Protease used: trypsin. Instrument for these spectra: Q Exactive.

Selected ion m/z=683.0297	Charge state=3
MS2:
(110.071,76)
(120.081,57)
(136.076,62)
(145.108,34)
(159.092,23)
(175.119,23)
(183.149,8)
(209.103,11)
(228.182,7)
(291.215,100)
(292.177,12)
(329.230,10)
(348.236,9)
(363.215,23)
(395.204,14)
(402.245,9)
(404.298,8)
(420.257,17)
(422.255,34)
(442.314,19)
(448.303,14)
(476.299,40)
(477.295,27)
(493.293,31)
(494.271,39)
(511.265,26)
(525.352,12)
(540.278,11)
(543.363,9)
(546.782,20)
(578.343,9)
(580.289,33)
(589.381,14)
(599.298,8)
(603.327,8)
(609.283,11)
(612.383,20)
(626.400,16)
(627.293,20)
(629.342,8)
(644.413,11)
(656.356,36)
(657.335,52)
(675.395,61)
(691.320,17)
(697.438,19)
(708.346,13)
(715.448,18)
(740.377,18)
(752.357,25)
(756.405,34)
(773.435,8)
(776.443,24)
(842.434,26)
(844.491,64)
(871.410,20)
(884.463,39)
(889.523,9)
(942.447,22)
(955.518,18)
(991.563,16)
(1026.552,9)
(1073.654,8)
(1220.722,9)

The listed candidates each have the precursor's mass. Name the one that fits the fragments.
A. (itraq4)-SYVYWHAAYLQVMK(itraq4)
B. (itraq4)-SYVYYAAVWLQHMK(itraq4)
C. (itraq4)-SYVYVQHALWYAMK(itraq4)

(itraq4)-SYVYVQHALWYAMK(itraq4), listed as C. Matched b and y ions per candidate: 5 for A, 5 for B and 15 for C.

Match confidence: firm, 99%
Peak identities:
110.071 imm(H)
136.076 imm(Y)
145.108 cleaved tag
159.092 imm(W)
209.103 internal HA
291.215 y1
395.204 b2
422.255 y2
493.293 y3
494.271 b3
511.265 b7++
546.782 b8++
603.327 b9++
629.342 a4
656.356 y4
657.335 b4
756.405 b5
842.434 y5
884.463 b6
955.518 y6
1026.552 y7
Further peaks fit a co-eluting peptide: (itraq4)-LALTTAEFLAYQC(cam)EK(itraq4), 3+, precursor 682.70. Ions: b2 329.230, y2 420.257, b3 442.314, b4 543.363, y3 580.289, b5 644.413, y4 708.346, b6 715.448, b7 844.491, y5 871.410, y6 942.447, b8 991.563